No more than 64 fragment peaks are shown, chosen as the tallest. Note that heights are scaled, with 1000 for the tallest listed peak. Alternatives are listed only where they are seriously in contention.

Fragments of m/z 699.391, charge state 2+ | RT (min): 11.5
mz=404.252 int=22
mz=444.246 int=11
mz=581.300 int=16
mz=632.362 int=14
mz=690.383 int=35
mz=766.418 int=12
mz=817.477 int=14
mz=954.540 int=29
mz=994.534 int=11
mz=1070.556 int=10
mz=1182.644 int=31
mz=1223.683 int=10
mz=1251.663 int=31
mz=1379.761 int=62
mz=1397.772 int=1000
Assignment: SKLDHK[Carbamidomethyl]LDGTVK
Confidence: very likely, 90%
PTMs: carbamidomethylation on K6
Chemical formula: C60H104N18O20
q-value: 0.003
Protein match: Long-chain fatty acid transport protein (CCNA_02179, A0A0H3CA13)
Protein's organism: Caulobacter vibrioides
Peak identities: {"404.252": "y4", "632.362": "y6", "817.477": "y7", "954.540": "y8", "1182.644": "y10", "444.246": "b4", "581.300": "b5", "766.418": "b6", "994.534": "b8", "1251.663": "b11", "690.383": "prec-H2O^2", "1397.772": "prec"}

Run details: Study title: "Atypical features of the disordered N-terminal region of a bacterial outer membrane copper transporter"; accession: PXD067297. Source organism: Caulobacter vibrioides NA1000. Sample details: strain: NA1000; medium: PYE. The sample was digested using trypsin. MS used: timsTOF Pro.